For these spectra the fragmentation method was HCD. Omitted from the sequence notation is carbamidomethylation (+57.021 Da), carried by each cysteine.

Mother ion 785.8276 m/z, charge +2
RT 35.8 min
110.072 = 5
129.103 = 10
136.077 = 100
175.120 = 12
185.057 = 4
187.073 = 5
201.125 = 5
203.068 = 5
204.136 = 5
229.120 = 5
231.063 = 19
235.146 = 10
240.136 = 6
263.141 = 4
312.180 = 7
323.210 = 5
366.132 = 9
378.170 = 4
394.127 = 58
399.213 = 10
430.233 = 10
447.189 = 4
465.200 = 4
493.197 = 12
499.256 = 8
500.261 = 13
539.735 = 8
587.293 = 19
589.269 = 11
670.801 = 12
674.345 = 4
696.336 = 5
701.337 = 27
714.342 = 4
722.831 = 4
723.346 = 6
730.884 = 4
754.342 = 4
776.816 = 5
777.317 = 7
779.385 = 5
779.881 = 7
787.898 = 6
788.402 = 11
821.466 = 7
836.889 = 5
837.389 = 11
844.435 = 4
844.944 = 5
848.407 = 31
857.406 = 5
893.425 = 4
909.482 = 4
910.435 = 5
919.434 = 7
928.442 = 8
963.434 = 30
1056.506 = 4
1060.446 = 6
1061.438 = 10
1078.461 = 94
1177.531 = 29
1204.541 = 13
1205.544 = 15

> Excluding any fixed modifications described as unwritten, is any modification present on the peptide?
No.

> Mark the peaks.
175.120 → y1
312.180 → y2
399.213 → y3
500.261 → y4
587.293 → y5
701.337 → y6
848.407 → y7
963.434 → y8
1078.461 → y9
539.735 → y9^2
1177.531 → y10
589.269 → y10^2
670.801 → y11^2
231.063 → b2
394.127 → b3
493.197 → b4
1060.446 → y9-18
1061.438 → y9-17
203.068 → a2
366.132 → a3
465.200 → a4
777.317 → prec-17^2
235.146 → internal YV-28
263.141 → internal YV
378.170 → internal DYV
110.072 → H immonium
136.077 → Y immonium

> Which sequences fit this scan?
DDYVDDFNSTSHR [99%]